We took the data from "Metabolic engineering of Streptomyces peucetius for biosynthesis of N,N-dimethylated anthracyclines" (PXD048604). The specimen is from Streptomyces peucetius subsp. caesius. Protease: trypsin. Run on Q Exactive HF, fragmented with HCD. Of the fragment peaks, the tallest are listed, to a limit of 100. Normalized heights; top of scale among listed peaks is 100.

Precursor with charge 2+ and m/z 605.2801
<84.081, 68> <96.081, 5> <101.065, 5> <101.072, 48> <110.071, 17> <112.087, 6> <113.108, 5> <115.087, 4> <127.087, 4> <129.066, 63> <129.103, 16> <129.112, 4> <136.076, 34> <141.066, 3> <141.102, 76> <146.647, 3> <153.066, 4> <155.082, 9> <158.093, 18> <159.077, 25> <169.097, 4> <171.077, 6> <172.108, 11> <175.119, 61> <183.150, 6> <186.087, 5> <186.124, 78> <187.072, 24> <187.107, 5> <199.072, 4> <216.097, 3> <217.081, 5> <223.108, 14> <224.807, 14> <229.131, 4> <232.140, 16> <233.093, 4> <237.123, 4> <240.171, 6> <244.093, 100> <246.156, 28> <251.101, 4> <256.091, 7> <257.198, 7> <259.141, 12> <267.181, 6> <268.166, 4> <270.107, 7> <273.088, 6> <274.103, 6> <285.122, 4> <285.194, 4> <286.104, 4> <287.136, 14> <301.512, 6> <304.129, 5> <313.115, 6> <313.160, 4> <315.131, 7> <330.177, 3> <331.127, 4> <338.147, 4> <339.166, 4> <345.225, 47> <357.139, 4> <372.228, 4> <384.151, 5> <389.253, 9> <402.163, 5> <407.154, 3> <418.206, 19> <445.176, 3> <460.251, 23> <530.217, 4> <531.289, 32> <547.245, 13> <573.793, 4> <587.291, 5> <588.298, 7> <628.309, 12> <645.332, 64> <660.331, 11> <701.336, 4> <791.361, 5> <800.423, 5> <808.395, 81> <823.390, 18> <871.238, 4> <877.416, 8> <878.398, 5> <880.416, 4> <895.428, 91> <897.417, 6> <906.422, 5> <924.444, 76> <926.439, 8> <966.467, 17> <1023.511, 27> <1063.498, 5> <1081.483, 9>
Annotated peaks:
175.119  y1
246.156  y2
345.225  y3
460.251  y4
531.289  y5
645.332  y6
808.395  y7
895.428  y8
966.467  y9
1081.483  y10
129.066  b2
244.093  b3
315.131  b4
402.163  b5
158.093  y1-NH3
229.131  y2-NH3
628.309  y6-NH3
877.416  y8-H2O
878.398  y8-NH3
384.151  b5-H2O
101.072  a2
216.097  a3
287.136  a4
141.066  internal-AS-H2O
159.077  internal-AS
186.087  internal-NA
187.072  internal-AD
223.108  internal-SY-CO
233.093  internal-SY-H2O
251.101  internal-SY
256.091  internal-DAS-H2O
274.103  internal-DAS
112.087  R-NH3 immonium
136.076  Y immonium
Match: GADASYNADVAR, probability 99%
Modified residues: none; Formula: C49H76N16O20; Calculated mass: 1208.5422 Da; Precursor mass error: +2.9 ppm; Share of listed intensity explained: 55%; Bond coverage: 10 of 11; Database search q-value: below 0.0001; Protein: Anthranilate phosphoribosyltransferase (trpD, A0ABY6I760); Protein positions: 278-289; Species: Streptomyces peucetius; Order not fixed by the main ion series: G1-A2